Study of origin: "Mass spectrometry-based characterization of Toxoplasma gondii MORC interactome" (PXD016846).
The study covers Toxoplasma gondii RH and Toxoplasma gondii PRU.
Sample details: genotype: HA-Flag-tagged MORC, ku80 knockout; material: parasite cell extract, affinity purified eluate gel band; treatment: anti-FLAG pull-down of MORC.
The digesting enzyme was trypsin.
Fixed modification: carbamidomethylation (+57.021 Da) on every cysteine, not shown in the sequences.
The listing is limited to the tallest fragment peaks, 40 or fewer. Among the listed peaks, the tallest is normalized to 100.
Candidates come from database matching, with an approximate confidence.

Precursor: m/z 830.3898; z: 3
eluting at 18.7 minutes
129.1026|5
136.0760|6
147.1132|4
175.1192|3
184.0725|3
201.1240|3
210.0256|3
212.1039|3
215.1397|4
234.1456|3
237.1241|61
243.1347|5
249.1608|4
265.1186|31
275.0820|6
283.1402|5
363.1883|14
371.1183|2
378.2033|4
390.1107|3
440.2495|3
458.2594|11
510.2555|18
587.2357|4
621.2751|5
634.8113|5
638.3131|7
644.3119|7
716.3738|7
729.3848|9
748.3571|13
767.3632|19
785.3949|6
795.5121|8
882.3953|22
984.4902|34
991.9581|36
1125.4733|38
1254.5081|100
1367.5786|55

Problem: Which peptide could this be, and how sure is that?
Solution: TYIETTGLDKLEENDEQFSEK
Certainty: 99%
Could also be: n/a

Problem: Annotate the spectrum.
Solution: y10 1254.51 | a2 237.12 | y11 1367.58 | y9 1125.47 | y17++ 991.96 | b2 265.12 | y7 882.40 | y6 767.36 | y4 510.26 | y3 363.19 | y12++ 748.36 | y5 638.31 | imm. Y 136.08 | IE internal 243.13 | y1-H2O 129.10 | y1 147.11 | b3 378.20 | IE-CO internal 215.14

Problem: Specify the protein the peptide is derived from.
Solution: Thioredoxin domain-containing protein (BN1205_017170, B9Q5T1, Toxoplasma gondii), residues 222 to 242.

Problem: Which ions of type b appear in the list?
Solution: b2 and b3.